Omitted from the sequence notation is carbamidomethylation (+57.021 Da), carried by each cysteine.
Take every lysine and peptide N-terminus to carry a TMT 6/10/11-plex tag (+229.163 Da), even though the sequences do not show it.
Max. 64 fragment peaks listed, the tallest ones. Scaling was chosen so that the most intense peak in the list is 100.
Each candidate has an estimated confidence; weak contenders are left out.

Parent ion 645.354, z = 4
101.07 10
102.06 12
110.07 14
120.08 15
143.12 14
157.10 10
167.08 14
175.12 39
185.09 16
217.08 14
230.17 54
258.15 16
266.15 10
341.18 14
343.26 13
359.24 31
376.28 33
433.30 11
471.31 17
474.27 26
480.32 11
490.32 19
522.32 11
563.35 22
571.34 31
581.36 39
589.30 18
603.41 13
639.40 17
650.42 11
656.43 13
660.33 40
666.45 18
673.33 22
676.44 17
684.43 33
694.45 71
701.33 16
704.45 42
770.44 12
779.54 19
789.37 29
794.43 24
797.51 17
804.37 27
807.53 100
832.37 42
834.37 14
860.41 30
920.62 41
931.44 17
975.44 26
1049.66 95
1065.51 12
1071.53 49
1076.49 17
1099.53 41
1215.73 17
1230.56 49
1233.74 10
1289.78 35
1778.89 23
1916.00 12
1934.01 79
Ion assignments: 102.06 is imm(E), 110.07 is imm(H), 157.10 is internal VG, 167.08 is internal PS-H2O, 175.12 is y1, 185.09 is internal PS, 217.08 is internal TD, 230.17 is whole tag, 341.18 is internal PSVG, 343.26 is b1, 359.24 is y3, 474.27 is y4, 480.32 is b2, 563.35 is b3-H2O, 581.36 is b3, 589.30 is y5, 660.33 is y6, 666.45 is a4, 673.33 is y13++, 676.44 is b4-H2O, 694.45 is b4, 779.54 is a5, 789.37 is y7, 807.53 is b5, 860.41 is y8, 920.62 is b6, 975.44 is y9, 1049.66 is b7, 1076.49 is y10, 1215.73 is b9-H2O, 1233.74 is b9
Top candidate: IHTLIIEPSVGLTDAEADDIAR (very high, 99%)
Chemical formula: C110[13C]4H189N28[15N]O38; Calculated mass: 2577.3853 Da; Bonds covered: 17 of 21; Protein: Succinate--CoA ligase [ADP-forming] subunit beta (sucC, Q0KE75); Protein positions: 144-165; Residues whose order the peaks leave open: P8-S9, V10-L12, I20-A21

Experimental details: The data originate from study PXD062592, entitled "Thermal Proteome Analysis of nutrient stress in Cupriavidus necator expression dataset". The sample analysed here came from Cupriavidus necator H16. Recorded for this sample: strain: H16; material: cells. Protease used: trypsin. Spectra from Q Exactive. Fragment m/z values are singly charged equivalents where a charge could be assigned, and as recorded otherwise.